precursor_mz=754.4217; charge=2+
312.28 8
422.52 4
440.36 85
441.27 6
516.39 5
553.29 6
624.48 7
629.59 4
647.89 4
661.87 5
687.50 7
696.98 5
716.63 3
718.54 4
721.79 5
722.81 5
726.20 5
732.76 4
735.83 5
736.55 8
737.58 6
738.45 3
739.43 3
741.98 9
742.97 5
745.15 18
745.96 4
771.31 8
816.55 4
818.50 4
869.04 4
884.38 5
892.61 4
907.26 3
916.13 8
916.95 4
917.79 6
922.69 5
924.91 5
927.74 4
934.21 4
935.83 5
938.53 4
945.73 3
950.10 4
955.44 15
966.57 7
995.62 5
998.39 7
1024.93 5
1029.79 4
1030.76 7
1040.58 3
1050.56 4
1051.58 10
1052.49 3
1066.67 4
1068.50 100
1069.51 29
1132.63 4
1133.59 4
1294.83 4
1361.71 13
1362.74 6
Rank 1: NVDIAEELALPPVK
Reliability: 99%
Modified residues: none | Chemical formula: C68H114N16O22 | Theoretical neutral mass: 1506.8294 Da | Intensity explained: 61% | Bonds covered: 8 of 13 | Neutral mass: 1506.829 Da | Stretches of unproven order: N1-V2, D3-I4, P11-V13
Fragment annotation:
440.36,y_4
553.29,y_5 +L
624.48,y_6 +A
995.62,y_9 +EEL
1066.67,y_10 +A
1294.83,y_12 +DI
647.89,y_12++
771.31,b_7
884.38,b_8 +L
955.44,b_9 +A
1068.50,b_10 +L
1361.71,b_13 +PPV
1050.56,b_10-H2O
1051.58,b_10-NH3
1040.58,a_10
745.15,prec-H2O++
441.27,y_4 isotope
1052.49,b_10-NH3 isotope
1069.51,b_10 isotope
1362.74,b_13 isotope

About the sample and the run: The study's record names Bathymodiolus thermophilus and Bathymodiolus azoricus. Cleavage enzyme: trypsin. Fragment masses are of low resolution, good to about 0.5 m/z.